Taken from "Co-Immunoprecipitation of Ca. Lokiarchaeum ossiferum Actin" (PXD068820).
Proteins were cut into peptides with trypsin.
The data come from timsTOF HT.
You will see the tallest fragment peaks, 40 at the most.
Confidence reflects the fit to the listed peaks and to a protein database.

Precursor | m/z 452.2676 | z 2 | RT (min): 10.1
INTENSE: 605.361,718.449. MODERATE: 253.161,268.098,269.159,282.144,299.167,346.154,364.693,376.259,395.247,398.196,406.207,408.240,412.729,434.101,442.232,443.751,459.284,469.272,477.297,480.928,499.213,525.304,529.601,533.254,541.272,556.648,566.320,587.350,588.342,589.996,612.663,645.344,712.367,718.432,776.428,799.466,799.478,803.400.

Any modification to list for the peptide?
No modifications to list.

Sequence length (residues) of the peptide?
8 residues.

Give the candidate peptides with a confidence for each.
NAIQTTKK
Confidence: 99%
Other contenders: n/a

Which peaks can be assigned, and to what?
282.144 b3-17, 299.167 b3, 376.259 y3, 395.247 y7^2, 443.751 p-17^2, 459.284 y4-18, 477.297 y4, 587.350 y5-18, 588.342 y5-17, 605.361 y5, 718.449 y6

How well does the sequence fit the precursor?
The deviation from the calculated m/z of 452.2665 is +2.3 ppm.

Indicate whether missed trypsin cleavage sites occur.
Cleavage was missed after K7, for a total of 1.

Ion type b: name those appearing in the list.
b3.